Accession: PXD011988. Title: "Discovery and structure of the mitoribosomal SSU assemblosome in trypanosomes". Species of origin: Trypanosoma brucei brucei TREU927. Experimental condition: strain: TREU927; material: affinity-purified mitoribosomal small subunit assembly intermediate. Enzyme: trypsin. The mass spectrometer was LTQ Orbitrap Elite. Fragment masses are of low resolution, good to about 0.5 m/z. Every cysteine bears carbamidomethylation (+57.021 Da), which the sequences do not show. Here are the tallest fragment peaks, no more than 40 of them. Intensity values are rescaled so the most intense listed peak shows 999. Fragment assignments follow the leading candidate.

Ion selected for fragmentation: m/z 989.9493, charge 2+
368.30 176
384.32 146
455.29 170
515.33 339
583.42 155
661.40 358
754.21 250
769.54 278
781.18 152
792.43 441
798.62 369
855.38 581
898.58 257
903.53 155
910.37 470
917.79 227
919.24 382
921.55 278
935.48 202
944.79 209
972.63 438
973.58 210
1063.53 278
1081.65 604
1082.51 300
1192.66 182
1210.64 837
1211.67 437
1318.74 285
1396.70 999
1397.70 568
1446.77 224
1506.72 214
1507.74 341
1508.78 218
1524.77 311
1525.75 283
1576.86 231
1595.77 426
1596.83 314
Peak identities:
* 1396.70 = y10
* 1210.64 = y9
* 1081.65 = y8
* 855.38 = y13^2
* 1397.70 = y10 M+1
* 792.43 = y6
* 1211.67 = y9 M+1
* 1595.77 = y12
* 919.24 = y14^2
* 798.62 = y12^2
* 661.40 = y5
* 1507.74 = y11-NH3
* 515.33 = y4-H2O
* 1596.83 = y12 M+1
* 1524.77 = y11
* 1082.51 = y8 M+1
* 1318.74 = b11
* 1525.75 = y11 M+1
* 921.55 = y7
* 1063.53 = y8-H2O
* 769.54 = b7
* 898.58 = b8
* 1446.77 = b12
* 1508.78 = y11-NH3 M+1
* 1506.72 = y11-H2O
* 1192.66 = y9-H2O
* 455.29 = b5
* 583.42 = b6
* 903.53 = y7-H2O
* 384.32 = b4
Sequences that fit: {"AAQLAQWECEMKEQEK": "very strong, 99%"}
PTMs: only the fixed ones
Calculated mass: 1977.8924 Da
Matched intensity: 81%
Bond coverage: 11 of 15
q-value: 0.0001
Species: Trypanosoma brucei
Measured neutral mass: 1977.884 Da